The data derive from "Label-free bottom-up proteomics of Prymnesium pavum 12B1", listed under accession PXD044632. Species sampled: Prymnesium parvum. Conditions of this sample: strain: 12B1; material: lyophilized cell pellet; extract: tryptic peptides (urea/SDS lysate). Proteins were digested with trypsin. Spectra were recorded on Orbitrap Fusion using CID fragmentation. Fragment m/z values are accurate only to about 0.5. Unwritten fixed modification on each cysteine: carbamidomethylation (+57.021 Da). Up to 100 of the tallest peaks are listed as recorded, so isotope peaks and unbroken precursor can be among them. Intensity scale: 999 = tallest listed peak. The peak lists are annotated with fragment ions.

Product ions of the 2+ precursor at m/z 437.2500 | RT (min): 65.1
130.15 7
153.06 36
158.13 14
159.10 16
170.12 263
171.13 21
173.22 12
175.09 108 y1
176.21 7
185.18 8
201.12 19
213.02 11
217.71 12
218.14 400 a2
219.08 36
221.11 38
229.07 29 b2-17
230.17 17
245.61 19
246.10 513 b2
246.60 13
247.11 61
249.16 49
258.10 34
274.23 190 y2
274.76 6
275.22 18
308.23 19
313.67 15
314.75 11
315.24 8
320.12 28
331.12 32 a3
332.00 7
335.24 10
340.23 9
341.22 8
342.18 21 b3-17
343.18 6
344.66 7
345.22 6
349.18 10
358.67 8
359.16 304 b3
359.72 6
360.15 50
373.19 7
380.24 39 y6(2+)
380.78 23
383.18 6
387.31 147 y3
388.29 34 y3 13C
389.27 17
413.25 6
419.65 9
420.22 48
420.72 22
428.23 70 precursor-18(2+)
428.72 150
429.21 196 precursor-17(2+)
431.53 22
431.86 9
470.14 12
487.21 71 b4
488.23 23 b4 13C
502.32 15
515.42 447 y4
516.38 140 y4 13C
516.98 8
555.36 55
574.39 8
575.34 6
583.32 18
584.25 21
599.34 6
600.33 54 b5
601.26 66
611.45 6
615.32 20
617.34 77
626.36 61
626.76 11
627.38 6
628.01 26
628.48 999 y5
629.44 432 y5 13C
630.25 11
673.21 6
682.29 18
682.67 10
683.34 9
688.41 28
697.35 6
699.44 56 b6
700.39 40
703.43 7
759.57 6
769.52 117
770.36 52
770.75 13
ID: NMLQIVR
How sure: very high
Modifications: none
Elemental formula: C37H68N12O10S
Monoisotopic mass: 872.4902 Da
Intensity explained: 68%
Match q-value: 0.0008
Source protein: SAM domain-containing protein (AB1Y20_010210, A0AB34K6Q6)
Position in protein: 383-389
Protein's organism: Prymnesium parvum
Measured neutral mass: 872.485 Da